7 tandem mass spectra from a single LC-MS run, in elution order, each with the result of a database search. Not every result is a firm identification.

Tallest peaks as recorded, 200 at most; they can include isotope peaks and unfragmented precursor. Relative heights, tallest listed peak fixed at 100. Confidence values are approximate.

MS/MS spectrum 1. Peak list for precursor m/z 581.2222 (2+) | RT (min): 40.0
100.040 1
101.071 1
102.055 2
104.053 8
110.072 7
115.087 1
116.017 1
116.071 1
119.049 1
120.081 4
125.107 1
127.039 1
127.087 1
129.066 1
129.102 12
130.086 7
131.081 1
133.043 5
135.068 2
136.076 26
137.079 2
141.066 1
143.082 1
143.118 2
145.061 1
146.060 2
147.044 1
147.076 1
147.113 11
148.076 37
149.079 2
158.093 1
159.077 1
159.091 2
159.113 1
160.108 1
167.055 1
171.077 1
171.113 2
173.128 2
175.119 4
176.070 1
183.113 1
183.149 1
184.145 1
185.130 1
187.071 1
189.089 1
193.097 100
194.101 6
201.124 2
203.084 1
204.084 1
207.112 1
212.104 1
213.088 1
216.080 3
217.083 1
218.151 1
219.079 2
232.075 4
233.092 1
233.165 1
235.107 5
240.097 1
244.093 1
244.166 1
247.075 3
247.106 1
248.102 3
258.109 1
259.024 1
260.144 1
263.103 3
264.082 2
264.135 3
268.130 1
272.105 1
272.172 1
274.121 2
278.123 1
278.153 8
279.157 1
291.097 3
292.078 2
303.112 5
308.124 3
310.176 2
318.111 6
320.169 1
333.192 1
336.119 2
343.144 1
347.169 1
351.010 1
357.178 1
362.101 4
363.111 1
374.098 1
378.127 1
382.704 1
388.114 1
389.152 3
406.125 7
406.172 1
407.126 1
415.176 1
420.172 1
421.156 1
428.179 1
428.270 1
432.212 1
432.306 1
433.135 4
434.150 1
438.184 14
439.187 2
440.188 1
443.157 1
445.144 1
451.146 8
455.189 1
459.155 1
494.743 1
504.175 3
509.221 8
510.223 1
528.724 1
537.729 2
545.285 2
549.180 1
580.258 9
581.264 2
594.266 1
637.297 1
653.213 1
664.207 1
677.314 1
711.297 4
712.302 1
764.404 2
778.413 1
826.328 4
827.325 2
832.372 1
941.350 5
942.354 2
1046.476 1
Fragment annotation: y1 at 147.113 | y2 at 278.153 | y3 at 438.184 | y4 at 509.221 | y6 at 711.297 | y7 at 826.328 | y8 at 941.350 | b2 at 336.119 | b3 at 451.146 | y1-H2O at 129.102 | y1-NH3 at 130.086 | y2-H2O at 260.144 | y3-H2O at 420.172 | y3-NH3 at 421.156 | b2-H2O at 318.111 | b3-H2O at 433.135 | a1 at 193.097 | a2 at 308.124 | int(AA-CO) at 115.087 | int(AA) at 143.082 | int(MA) at 203.084 | int(DM-CO) at 219.079 | int(AC[Carbamidomethyl]) at 232.075 | int(DM) at 247.075 | int(C[Carbamidomethyl]M-CO) at 264.082 | int(MAA) at 274.121 | int(C[Carbamidomethyl]M) at 292.078 | int(AAC[Carbamidomethyl]) at 303.112 | int(DDM) at 362.101 | int(MAAC[Carbamidomethyl]) at 434.150 | imm. M at 104.053 | imm. C(cam) at 133.043 | imm. Y at 136.076 | imm. Y M+1 at 137.079 | a1 M+1 at 194.101 | y2 M+1 at 279.157 | y3 M+1 at 439.187 | y3 M+2 at 440.188 | y4 M+1 at 510.223 | y6 M+1 at 712.302 | y7 M+1 at 827.325 | y8 M+1 at 942.354
What it could be: {"[Carbamidomethyl]-YDDMAAC[Carbamidomethyl]MK": "85%"}
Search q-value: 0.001
Observed mass: 1160.430 Da
Residues the ladder does not order: M4-A5

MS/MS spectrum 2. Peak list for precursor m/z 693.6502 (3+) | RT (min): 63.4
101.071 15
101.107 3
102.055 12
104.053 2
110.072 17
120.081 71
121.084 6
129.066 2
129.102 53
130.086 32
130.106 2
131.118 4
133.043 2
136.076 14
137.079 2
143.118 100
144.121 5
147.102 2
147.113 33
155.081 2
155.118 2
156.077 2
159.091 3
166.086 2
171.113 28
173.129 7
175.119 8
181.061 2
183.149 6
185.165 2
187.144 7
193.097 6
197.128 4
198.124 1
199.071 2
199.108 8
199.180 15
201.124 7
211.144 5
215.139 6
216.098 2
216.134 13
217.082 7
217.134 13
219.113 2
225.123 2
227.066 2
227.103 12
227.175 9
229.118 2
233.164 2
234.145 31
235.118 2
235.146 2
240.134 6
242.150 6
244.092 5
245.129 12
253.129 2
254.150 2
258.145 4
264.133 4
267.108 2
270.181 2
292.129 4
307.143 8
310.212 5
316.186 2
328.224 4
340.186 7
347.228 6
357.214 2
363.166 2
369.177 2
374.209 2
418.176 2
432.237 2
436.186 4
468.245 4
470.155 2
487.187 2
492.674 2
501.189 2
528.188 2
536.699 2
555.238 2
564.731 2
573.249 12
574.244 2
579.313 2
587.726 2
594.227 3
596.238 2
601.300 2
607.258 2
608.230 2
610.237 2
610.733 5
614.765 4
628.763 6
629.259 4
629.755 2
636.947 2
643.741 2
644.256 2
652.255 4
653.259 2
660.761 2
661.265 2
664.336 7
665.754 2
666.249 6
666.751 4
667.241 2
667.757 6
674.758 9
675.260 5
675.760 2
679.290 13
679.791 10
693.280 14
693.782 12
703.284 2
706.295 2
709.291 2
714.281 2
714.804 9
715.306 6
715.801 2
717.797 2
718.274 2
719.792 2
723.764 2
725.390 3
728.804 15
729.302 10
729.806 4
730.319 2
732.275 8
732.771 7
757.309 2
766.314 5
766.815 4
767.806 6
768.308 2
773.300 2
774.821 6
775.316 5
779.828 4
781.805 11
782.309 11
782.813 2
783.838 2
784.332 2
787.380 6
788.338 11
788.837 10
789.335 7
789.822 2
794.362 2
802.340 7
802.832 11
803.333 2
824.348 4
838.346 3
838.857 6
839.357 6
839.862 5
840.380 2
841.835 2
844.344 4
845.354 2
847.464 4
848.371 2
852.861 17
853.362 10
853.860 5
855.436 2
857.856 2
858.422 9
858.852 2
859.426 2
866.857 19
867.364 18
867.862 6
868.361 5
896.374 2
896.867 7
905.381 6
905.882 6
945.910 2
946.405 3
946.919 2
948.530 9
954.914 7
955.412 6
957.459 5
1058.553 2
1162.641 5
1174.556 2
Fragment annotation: y1 at 147.113 | y2 at 234.145 | y3 at 347.228 | y15++ at 905.381 | y16++ at 954.914 | y16+++ at 636.947 | b2 at 171.113 | b3 at 270.181 | y1-H2O at 129.102 | y1-NH3 at 130.086 | y2-H2O at 216.134 | y15-H2O++ at 896.374 | y15-NH3++ at 896.867 | y16-H2O++ at 945.910 | y16-NH3++ at 946.405 | a2 at 143.118 | int(QAY) at 363.166 | imm. Q at 101.071 | imm. K at 101.107 | imm. E at 102.055 | imm. F at 120.081 | imm. Y at 136.076 | imm. F M+1 at 121.084 | y1-H2O M+1 at 130.106 | imm. Y M+1 at 137.079 | a2 M+1 at 144.121 | y2 M+1 at 235.146 | y15++ M+1 at 905.882 | y16++ M+1 at 955.412
What it could be: {"GIVDQSQQAYQEAFEISK with a calcium ion in place of two protons (+37.947 Da) (unlocalised)": "40%"}
Observed mass: 2077.929 Da

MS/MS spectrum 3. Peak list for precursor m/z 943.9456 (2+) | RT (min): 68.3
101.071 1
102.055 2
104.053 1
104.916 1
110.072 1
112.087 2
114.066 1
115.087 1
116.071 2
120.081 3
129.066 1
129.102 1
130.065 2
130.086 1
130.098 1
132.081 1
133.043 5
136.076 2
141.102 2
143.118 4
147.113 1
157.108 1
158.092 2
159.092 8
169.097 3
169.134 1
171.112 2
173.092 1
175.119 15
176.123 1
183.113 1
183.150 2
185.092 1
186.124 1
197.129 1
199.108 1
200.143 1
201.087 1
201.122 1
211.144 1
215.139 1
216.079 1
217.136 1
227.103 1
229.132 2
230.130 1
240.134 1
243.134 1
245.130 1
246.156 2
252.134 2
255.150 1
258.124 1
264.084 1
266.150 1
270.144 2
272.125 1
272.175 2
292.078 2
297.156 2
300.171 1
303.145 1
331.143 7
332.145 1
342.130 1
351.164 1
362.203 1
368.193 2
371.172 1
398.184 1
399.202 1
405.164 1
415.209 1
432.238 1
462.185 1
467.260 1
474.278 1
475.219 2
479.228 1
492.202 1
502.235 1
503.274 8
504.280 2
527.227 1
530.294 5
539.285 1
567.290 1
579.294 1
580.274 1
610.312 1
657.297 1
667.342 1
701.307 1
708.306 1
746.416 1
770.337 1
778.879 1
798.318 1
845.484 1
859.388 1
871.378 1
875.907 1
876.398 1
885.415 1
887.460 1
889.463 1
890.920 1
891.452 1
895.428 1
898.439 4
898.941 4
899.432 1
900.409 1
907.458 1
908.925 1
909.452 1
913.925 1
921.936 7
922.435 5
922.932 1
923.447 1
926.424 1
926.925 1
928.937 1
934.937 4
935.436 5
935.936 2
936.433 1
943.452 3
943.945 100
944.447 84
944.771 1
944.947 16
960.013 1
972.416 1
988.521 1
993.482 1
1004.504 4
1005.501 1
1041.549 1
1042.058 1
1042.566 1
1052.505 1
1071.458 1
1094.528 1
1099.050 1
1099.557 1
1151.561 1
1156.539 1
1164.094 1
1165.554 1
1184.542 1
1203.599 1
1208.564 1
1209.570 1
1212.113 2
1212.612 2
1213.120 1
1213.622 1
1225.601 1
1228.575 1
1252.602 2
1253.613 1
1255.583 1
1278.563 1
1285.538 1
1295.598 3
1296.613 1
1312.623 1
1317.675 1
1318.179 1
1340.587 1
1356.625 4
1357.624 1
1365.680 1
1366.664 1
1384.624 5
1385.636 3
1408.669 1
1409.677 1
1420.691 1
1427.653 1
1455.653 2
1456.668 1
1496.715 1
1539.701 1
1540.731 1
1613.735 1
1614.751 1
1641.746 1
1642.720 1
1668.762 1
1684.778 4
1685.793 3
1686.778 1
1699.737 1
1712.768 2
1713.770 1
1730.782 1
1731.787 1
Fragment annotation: no assignments
What it could be: unknown
Observed mass: 1885.877 Da

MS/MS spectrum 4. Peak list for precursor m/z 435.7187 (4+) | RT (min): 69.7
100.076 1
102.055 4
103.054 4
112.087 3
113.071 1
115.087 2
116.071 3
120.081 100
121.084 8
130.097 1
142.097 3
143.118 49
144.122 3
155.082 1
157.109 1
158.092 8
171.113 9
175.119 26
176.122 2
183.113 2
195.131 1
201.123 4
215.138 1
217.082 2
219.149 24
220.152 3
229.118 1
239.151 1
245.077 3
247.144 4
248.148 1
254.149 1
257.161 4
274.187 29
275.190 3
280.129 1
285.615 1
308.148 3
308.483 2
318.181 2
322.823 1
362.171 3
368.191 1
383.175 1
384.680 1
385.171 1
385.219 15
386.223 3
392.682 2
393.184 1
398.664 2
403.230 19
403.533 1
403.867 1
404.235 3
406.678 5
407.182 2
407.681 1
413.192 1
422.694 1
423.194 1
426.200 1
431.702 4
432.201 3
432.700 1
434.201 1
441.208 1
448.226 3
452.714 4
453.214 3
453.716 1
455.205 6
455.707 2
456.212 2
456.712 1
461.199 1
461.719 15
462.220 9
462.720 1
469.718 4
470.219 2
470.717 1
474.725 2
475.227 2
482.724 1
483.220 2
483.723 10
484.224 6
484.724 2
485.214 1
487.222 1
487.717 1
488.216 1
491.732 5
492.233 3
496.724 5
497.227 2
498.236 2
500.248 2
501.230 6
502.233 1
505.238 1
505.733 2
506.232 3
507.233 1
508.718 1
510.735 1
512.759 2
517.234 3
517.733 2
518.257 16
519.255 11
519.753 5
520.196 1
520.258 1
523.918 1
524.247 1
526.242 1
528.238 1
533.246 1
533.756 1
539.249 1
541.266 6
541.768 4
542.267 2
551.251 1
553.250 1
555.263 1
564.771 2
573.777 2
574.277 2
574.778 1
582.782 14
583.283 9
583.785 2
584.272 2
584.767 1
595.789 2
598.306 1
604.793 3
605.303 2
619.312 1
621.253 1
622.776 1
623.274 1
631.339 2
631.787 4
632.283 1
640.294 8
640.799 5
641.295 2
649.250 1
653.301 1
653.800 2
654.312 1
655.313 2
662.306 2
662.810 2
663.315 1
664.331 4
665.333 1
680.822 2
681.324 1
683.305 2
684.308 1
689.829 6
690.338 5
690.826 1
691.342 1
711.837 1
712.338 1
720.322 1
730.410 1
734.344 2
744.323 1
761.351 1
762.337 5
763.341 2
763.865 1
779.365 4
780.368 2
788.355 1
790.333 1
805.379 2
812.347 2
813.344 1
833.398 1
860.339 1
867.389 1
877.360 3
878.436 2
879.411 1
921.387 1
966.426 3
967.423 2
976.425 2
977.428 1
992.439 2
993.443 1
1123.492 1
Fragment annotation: y1 at 175.119 | y2 at 274.187 | y3 at 403.230 | y4 at 518.257 | y5 at 631.339 | y6 at 730.410 | y11++ at 662.306 | y12++ at 711.837 | b2 at 171.113 | b3 at 318.181 | b6 at 683.305 | b7 at 812.347 | y1-H2O at 157.109 | y1-NH3 at 158.092 | y2-NH3 at 257.161 | y3-H2O at 385.219 | y4-H2O at 500.248 | y4-NH3 at 501.230 | y11-H2O++ at 653.301 | y11-NH3++ at 653.800 | b9-H2O at 992.439 | a2 at 143.118 | a6 at 655.313 | int(TV-H2O) at 183.113 | int(TV) at 201.123 | int(DE-CO) at 217.082 | int(VF-CO) at 219.149 | int(ID) at 229.118 | int(DE) at 245.077 | int(VF) at 247.144 | imm. E at 102.055 | imm. R-NH3 at 112.087 | imm. F at 120.081 | imm. F M+1 at 121.084 | a2 M+1 at 144.122 | y1 M+1 at 176.122 | int(VF-CO) M+1 at 220.152 | int(VF) M+1 at 248.148 | y2 M+1 at 275.190 | y3-H2O M+1 at 386.223 | y3 M+1 at 404.235 | y4-NH3 M+1 at 502.233 | y11++ M+1 at 662.810 | y11++ M+2 at 663.315 | b6 M+1 at 684.308 | y12++ M+1 at 712.338 | b7 M+1 at 813.344 | b9-H2O M+1 at 993.443
What it could be: {"AVFVDLEPTVIDEVR + a calcium ion in place of two protons (+37.947 Da) (site open)": "90%"}
Observed mass: 1738.846 Da

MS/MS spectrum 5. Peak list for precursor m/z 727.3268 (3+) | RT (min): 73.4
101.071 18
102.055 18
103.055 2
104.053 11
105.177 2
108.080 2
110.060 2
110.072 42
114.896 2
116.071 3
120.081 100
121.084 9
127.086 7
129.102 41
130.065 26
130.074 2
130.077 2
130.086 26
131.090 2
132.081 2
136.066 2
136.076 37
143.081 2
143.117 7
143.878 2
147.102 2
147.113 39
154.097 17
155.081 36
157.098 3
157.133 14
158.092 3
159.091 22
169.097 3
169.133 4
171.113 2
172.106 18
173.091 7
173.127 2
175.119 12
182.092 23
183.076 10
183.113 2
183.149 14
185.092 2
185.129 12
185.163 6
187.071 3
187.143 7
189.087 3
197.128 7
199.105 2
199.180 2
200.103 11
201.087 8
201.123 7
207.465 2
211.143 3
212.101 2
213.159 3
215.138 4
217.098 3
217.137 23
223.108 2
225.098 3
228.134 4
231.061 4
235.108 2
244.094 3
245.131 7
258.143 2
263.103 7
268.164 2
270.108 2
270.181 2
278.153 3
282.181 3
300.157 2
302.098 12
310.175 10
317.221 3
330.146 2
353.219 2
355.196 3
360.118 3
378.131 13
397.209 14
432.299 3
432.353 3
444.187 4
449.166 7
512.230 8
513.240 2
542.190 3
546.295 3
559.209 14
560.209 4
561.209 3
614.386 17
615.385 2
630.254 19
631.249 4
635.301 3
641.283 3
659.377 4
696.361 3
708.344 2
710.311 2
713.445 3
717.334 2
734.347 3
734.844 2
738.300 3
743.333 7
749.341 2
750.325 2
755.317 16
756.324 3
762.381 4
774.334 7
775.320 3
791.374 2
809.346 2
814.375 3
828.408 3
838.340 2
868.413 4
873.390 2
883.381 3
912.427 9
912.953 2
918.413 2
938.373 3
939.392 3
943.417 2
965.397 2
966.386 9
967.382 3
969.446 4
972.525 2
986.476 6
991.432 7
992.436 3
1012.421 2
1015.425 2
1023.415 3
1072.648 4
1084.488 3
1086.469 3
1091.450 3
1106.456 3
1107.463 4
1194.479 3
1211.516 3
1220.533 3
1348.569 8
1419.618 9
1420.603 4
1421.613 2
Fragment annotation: y1 at 147.113 | y2 at 310.175 | y3 at 397.209 | y3++ at 199.105 | y4 at 512.230 | y5 at 641.283 | y6 at 755.317 | y7 at 868.413 | y8 at 969.446 | y9 at 1106.456 | y11 at 1348.569 | y12 at 1419.618 | y12++ at 710.311 | b2 at 200.103 | b11 at 1211.516 | y1-H2O at 129.102 | y1-NH3 at 130.086 | y6-NH3 at 738.300 | b2-H2O at 182.092 | b2-NH3 at 183.076 | b3-NH3 at 330.146 | b4-H2O at 444.187 | b5-H2O at 559.209 | b6-H2O at 630.254 | b7-H2O at 743.333 | b8-H2O at 814.375 | b9-H2O at 943.417 | b11-NH3 at 1194.479 | a1 at 101.071 | a2 at 172.106 | int(AI-CO) at 157.133 | int(AE-CO) at 173.091 | int(AI) at 185.129 | int(DA) at 187.071 | int(TL-CO) at 187.143 | int(TL-H2O) at 197.128 | int(AE) at 201.087 | int(TL) at 215.138 | int(LN) at 228.134 | int(DD) at 231.061 | int(FD-CO) at 235.108 | int(NE) at 244.094 | int(FD) at 263.103 | int(DDA) at 302.098 | int(FDD) at 378.131 | int(AFDD) at 449.166 | imm. E at 102.055 | imm. F at 120.081 | imm. Y at 136.076 | imm. F M+1 at 121.084 | y1-NH3 M+1 at 131.090 | b5-H2O M+1 at 560.209 | b5-H2O M+2 at 561.209 | y6 M+1 at 756.324 | y9 M+1 at 1107.463
What it could be: {"QAFDDAIAELDTLNEDSYK and a sodium ion in place of a proton (+21.982 Da), position not fixed by the fragments": "90%"}
Observed mass: 2178.959 Da

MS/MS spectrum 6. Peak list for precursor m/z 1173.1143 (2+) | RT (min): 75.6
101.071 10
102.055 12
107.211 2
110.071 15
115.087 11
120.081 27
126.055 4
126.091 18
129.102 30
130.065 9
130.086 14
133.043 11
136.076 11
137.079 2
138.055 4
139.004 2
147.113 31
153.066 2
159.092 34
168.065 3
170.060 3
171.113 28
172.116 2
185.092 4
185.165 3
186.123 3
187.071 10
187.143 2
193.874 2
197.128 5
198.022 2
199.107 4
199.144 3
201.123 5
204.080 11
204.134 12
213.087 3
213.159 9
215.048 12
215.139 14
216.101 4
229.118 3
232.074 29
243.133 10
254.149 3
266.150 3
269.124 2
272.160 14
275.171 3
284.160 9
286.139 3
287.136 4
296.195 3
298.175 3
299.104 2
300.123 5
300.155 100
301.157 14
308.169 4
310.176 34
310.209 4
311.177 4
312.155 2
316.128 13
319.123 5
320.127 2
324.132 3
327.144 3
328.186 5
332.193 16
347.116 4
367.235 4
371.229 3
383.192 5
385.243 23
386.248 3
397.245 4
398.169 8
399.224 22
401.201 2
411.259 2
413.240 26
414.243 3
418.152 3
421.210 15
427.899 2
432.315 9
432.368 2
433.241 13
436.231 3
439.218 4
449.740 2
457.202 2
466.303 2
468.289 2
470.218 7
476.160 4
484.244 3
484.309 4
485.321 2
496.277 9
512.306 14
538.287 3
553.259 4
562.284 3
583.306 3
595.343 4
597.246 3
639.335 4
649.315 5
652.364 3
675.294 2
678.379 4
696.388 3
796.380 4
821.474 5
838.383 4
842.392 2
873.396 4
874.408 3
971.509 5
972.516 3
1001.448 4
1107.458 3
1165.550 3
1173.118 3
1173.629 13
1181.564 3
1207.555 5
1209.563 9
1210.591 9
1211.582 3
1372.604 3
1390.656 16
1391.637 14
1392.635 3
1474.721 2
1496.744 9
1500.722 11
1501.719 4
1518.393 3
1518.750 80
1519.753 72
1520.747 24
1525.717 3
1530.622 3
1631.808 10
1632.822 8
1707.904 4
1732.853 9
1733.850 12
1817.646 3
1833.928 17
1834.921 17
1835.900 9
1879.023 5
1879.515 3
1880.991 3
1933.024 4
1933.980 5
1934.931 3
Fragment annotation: y1 at 147.113 | y2 at 310.176 | y3 at 439.218 | y4 at 538.287 | y5 at 639.335 | y10 at 1207.555 | y13 at 1518.750 | y14 at 1631.808 | y15 at 1732.853 | y16 at 1833.928 | b2 at 171.113 | b3 at 300.155 | b4 at 413.240 | b5 at 512.306 | y1-H2O at 129.102 | y1-NH3 at 130.086 | y3-H2O at 421.210 | y13-H2O at 1500.722 | b6-H2O at 595.343 | b7-H2O at 696.388 | a3 at 272.160 | a4 at 385.243 | a5 at 484.309 | p++ at 1173.118 | int(IV-CO) at 185.165 | int(GE) at 187.071 | int(TI-CO) at 187.143 | int(TI-H2O) at 197.128 | int(PT) at 199.107 | int(VT) at 201.123 | int(IV) at 213.159 | int(TI) at 215.139 | int(VE) at 229.118 | int(EI) at 243.133 | int(GEIV) at 399.224 | imm. E at 102.055 | imm. F at 120.081 | imm. Y at 136.076 | imm. Y M+1 at 137.079 | b2 M+1 at 172.116 | b3 M+1 at 301.157 | y2 M+1 at 311.177 | a4 M+1 at 386.248 | b4 M+1 at 414.243 | y13-H2O M+1 at 1501.719 | y13 M+1 at 1519.753 | y13 M+2 at 1520.747 | y14 M+1 at 1632.822 | y15 M+1 at 1733.850 | y16 M+1 at 1834.921
What it could be: {"LGEIVTTIPTIGFNVETVEYK and a sodium ion in place of a proton (+21.982 Da), position not fixed by the fragments": "90%"}
Observed mass: 2344.214 Da

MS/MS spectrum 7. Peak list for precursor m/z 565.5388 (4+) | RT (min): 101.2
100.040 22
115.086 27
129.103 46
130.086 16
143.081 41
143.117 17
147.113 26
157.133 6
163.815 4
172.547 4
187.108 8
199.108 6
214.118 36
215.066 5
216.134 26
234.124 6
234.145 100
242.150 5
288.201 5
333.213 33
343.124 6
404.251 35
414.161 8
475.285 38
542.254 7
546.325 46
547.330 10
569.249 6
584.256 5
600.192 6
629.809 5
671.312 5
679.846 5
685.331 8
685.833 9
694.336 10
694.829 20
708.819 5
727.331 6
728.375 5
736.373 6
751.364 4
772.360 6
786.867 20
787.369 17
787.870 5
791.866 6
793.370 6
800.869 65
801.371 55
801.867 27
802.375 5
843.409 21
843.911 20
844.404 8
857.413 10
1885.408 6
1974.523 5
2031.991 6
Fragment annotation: y1 at 147.113 | y2 at 234.145 | y3 at 333.213 | y4 at 404.251 | y5 at 475.285 | y6 at 546.325 | b14++ at 772.360 | b15++ at 800.869 | b16++ at 857.413 | y1-H2O at 129.103 | y1-NH3 at 130.086 | y2-H2O at 216.134 | b10-H2O++ at 569.249 | b15-H2O++ at 791.866 | int(AA-CO) at 115.086 | int(AA) at 143.081 | int(VS) at 187.108 | int(AAA) at 214.118 | int(LAG) at 242.150 | y6 M+1 at 547.330 | b15++ M+1 at 801.371 | b15++ M+2 at 801.867 | b15++ M+3 at 802.375
What it could be: {"GDQALS[Phospho]FLKDFLAGGIAAAVSK": "70%"}
Observed mass: 2258.126 Da

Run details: This one is from Mus musculus. Hippocampi homogenised in 25 mM ammonium bicarbonate, digested in-solution with trypsin, and analysed by label-free LC-MS/MS on a Q Exactive. Recorded for this sample: strain: C57BL/6J; material: hippocampus; time: 7 days after status epilepticus induction. The peptides result from digestion with trypsin. Note that the instrument was Q Exactive.